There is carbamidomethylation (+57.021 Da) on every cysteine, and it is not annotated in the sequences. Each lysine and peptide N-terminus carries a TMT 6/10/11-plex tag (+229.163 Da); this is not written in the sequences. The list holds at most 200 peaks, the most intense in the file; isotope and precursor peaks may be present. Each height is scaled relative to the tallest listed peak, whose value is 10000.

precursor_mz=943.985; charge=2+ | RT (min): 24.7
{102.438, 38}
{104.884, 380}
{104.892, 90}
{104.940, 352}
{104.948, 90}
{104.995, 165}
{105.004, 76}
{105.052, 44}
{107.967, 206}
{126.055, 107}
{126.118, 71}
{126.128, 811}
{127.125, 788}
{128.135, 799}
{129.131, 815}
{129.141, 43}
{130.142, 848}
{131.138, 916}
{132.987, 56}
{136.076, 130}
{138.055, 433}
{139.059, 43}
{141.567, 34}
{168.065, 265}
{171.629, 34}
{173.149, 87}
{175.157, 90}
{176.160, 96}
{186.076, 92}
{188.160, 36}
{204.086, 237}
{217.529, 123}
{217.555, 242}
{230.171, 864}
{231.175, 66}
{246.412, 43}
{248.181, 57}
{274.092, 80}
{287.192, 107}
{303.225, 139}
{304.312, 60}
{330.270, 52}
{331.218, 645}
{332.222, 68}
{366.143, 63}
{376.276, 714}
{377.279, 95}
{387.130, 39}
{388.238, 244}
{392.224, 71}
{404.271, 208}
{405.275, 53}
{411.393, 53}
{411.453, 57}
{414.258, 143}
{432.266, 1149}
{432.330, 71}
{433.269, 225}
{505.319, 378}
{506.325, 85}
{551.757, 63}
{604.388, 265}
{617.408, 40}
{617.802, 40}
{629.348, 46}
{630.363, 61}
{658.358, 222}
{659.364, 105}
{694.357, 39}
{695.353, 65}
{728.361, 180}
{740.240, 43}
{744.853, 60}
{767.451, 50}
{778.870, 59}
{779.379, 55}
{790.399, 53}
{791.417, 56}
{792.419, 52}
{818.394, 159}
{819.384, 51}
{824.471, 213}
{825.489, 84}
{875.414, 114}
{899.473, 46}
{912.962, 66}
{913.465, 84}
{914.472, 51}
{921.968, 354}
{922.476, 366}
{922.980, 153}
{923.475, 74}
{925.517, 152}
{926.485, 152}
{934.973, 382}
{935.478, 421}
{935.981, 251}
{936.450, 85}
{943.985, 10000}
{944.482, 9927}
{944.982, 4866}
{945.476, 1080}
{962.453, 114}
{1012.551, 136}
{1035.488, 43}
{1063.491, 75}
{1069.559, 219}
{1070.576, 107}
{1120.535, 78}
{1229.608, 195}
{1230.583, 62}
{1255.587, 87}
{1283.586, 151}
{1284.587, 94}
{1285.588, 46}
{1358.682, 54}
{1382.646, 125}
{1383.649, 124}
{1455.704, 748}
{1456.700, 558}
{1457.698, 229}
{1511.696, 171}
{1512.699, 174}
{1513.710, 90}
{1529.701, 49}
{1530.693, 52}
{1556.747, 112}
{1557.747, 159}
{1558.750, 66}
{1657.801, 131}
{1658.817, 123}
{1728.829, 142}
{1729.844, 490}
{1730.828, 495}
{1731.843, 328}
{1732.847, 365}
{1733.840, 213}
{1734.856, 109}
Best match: TTPECGSTGYVEK
ID confidence: 0.99
PTMs: only the fixed ones; Formula: C75[13C]8H133N17[15N]2O28S; Matched intensity: 82%; Cleavages seen: 11 of 12; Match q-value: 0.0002; Organism: Rattus norvegicus
Peak identities: 943.985 [precursor²⁺] | 944.482 [precursor²⁺ isotope] | 944.982 [precursor²⁺ 2nd isotope] | 432.266 [b2] | 945.476 [precursor²⁺ 3rd isotope] | 131.138 [reporter ion] | 230.171 [whole tag] | 130.142 [reporter ion] | 129.131 [reporter ion] | 126.128 [reporter ion] | 128.135 [reporter ion] | 127.125 [reporter ion] | 1455.704 [y11] | 376.276 [y1] | 331.218 [b1] | 1456.700 [y11 isotope] | 935.478 [precursor-H2O²⁺ isotope] | 934.973 [precursor-H2O²⁺] | 505.319 [y2] | 604.388 [y3] | 935.981 [precursor-H2O²⁺ 2nd isotope] | 1457.698 [y11 2nd isotope] | 433.269 [b2 isotope] | 658.358 [b4] | 1069.559 [y8] | 824.471 [y5] | 404.271 [a2] | 1229.608 [y9] | 728.361 [y11²⁺] | 1512.699 [b12 isotope] | 1511.696 [b12] | 818.394 [b5] | 1557.747 [y12 isotope] | 925.517 [y6] | 1283.586 [b10] | 414.258 [b2-H2O] | 303.225 [a1] | 1012.551 [y7] | 136.076 [imm(Y)] | 1382.646 [b11] | 1383.649 [b11 isotope] | 962.453 [b7] | 875.414 [b6] | 1556.747 [y12] | 659.364 [b4 isotope] | 377.279 [y1 isotope] | 1284.587 [b10 isotope] | 1513.710 [b12 2nd isotope] | 1255.587 [a10] | 506.325 [y2 isotope] | 1063.491 [b8] | 126.118 [reporter ion] | 332.222 [b1 isotope] | 1558.750 [y12 2nd isotope] | 231.175 [whole tag isotope] | 630.363 [a4] | 778.870 [y12²⁺] | 779.379 [y12²⁺ isotope] | 405.275 [a2 isotope] | 790.399 [a5] | 767.451 [y4] | 1285.588 [b10 2nd isotope] | 129.141 [reporter ion]

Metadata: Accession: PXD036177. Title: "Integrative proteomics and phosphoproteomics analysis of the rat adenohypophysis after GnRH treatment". The sample comes from Rattus norvegicus. Experimental condition: material: adenohypophysis; multiplexed conditions: negative control and GnRH (gonadorelin) treated. The sample was digested using trypsin. MS2 spectra: HCD, acquired on Q Exactive HF.